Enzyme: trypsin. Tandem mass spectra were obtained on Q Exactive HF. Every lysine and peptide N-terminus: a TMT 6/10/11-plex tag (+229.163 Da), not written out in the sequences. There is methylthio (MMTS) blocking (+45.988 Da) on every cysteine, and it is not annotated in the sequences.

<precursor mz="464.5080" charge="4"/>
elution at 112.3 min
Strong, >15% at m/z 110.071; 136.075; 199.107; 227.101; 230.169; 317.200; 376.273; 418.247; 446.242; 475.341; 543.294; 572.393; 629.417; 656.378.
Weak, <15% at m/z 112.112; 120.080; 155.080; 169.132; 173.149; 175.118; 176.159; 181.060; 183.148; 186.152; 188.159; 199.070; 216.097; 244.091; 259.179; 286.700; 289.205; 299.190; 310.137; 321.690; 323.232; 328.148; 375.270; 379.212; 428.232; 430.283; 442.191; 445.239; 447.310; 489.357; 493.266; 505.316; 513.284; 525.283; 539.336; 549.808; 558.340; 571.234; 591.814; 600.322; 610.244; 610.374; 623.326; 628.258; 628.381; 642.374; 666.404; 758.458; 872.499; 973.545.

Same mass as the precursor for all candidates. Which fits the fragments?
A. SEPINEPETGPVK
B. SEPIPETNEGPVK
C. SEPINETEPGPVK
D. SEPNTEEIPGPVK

The peptide is SEPIPETNEGPVK (B).

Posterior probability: 0.99
Identified fragments: 376.273 [y1]; 475.341 [y2]; 572.393 [y3]; 286.700 [y3++]; 629.417 [y4]; 758.458 [y5]; 872.499 [y6]; 973.545 [y7]; 600.322 [y9++]; 317.200 [b1]; 446.242 [b2]; 543.294 [b3]; 656.378 [b4]; 591.814 [y9-NH3++]; 428.232 [b2-H2O]; 525.283 [b3-H2O]; 289.205 [a1]; 418.247 [a2]; 628.381 [a4]; 155.080 [internal GP]; 199.107 [internal EP-CO]; 216.097 [internal TN]; 227.101 [internal EP]; 244.091 [internal NE]; 310.137 [internal PET-H2O]; 328.148 [internal PET]; 442.191 [internal PETN]; 571.234 [internal PETNE]; 628.258 [internal PETNEG]; 230.169 [whole tag]